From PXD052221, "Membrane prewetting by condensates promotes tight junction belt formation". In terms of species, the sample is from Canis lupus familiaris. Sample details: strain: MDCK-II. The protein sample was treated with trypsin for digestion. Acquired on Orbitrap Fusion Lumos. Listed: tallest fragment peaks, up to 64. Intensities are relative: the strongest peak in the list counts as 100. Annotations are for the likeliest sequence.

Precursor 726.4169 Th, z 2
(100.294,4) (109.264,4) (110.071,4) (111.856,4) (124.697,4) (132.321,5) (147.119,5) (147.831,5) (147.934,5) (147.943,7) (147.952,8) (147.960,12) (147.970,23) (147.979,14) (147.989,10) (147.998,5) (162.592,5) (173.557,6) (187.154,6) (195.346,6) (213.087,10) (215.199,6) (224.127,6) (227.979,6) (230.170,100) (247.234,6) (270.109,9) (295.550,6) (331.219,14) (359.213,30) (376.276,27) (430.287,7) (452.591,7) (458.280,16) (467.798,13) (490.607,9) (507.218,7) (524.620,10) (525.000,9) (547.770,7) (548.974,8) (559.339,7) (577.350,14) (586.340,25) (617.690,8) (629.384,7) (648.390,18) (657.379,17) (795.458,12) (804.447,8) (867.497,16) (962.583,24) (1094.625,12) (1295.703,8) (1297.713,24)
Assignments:
mz,ion
376.276,y1
577.350,y3
648.390,y4
795.458,y5
359.213,b1
458.280,b2
586.340,b3
657.379,b4
804.447,b5
559.339,y3-H2O
331.219,a1
430.287,a2
629.384,a4
230.170,tag ion
Ranked matches:
  (tmt)-EVQAFASNK(tmt), 0.99
Modifications: a TMT 6/10/11-plex tag on the N-terminus and a TMT 6/10/11-plex tag on K9 | Error: +0.5 ppm | Organism: Canis lupus | Order taken from the database: S7-N8